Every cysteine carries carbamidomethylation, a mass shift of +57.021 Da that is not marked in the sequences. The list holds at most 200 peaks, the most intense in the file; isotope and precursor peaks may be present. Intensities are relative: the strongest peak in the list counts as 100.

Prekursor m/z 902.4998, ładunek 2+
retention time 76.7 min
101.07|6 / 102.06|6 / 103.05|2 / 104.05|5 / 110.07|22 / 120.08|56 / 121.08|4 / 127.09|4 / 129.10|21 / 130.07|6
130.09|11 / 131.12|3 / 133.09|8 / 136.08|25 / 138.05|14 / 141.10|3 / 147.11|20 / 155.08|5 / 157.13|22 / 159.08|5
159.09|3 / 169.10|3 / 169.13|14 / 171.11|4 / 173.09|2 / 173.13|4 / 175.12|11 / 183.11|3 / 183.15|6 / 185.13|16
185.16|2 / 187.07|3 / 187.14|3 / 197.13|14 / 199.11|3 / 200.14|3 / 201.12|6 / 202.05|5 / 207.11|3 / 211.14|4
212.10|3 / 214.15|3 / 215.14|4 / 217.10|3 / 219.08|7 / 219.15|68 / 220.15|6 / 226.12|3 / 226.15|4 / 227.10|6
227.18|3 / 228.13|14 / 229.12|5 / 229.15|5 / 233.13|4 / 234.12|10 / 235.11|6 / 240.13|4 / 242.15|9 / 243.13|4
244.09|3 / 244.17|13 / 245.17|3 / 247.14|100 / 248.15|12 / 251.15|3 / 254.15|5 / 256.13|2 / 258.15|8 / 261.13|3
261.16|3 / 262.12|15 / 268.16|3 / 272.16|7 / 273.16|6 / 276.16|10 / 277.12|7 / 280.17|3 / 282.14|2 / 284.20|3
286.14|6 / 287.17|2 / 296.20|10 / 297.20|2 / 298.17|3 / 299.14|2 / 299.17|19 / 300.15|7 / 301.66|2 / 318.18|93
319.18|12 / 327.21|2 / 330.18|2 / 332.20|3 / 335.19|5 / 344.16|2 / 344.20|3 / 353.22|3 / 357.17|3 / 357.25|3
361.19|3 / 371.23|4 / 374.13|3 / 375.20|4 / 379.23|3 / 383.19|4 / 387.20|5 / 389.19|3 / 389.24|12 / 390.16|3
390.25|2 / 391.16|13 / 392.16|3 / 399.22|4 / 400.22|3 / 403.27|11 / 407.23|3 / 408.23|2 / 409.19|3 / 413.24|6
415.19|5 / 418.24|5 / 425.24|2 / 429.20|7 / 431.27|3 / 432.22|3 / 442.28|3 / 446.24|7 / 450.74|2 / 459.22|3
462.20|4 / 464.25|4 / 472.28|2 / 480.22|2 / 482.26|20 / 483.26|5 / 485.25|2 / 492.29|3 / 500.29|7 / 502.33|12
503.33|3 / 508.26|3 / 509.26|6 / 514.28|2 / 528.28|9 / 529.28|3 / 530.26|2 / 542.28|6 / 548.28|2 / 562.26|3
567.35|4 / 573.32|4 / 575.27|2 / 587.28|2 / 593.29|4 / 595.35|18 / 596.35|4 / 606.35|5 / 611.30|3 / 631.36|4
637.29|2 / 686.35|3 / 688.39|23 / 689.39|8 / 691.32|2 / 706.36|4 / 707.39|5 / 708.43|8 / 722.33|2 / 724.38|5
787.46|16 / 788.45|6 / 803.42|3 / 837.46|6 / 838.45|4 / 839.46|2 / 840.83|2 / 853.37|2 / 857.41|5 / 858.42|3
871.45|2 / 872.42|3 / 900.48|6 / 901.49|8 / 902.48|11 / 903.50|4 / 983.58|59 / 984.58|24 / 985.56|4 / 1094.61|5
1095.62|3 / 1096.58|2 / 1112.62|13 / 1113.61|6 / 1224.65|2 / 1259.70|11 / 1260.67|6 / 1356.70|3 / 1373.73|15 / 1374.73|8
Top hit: FVAINFEPVVGEILEK - secure
Mods: none | Error: +1.8 ppm | Matched intensity: 61% | Bonds covered: 13 of 15 | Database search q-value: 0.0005 | Neutral mass: 1802.985 Da | Order not fixed by the main ion series: F1-V2, P8-V9
Labelled peaks: imm(E) at 102.06, imm(F) at 120.08, imm(F) M+1 at 121.08, y1-H2O at 129.10, y1-NH3 at 130.09, y1 at 147.11, int. AI-CO at 157.13, int. GE-CO at 159.08, int. PV-CO at 169.13, int. VA at 171.11, int. AI at 185.13, int. GE at 187.07, int. PV at 197.13, int. EP-CO at 199.11, int. IN-CO at 200.14, int. EI-CO at 215.14, a2 at 219.15, a2 M+1 at 220.15, int. EP at 227.10, int. IL at 227.18, int. IN at 228.13, int. NF-CO at 234.12, int. EI at 243.13, b2 at 247.14, b2 M+1 at 248.15, y2-H2O at 258.15, int. NF at 262.12, y2 at 276.16, int. FE at 277.12, int. VAI at 284.20, int. VGE at 286.14, int. PVV at 296.20, int. AIN at 299.17, b3 at 318.18, b3 M+1 at 319.18, int. PVVG at 353.22, y3-H2O at 371.23, int. INF at 375.20, y3 at 389.24, y3 M+1 at 390.25, int. NFE at 391.16, int. NFE M+1 at 392.16, int. VGEI at 399.22, int. GEIL at 413.24, int. EPVV at 425.24, int. AINF at 446.24, int. PVVGE at 482.26, y9(2+) at 492.29, y4 at 502.33, y4 M+1 at 503.33, b5-NH3 at 528.28, b5-NH3 M+1 at 529.28, int. PVVGEI at 595.35, int. PVVGEI M+1 at 596.35, y5 at 631.36, y6 at 688.39, y6 M+1 at 689.39, y7 at 787.46, y9 at 983.58, y9 M+1 at 984.58, y10-H2O at 1094.61, y10-H2O M+1 at 1095.62, y10 at 1112.62, y11 at 1259.70, y12-NH3 at 1356.70, y12 at 1373.73, y12 M+1 at 1374.73

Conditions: Digestion enzyme: trypsin. MS2 spectra: HCD, acquired on Q Exactive HF.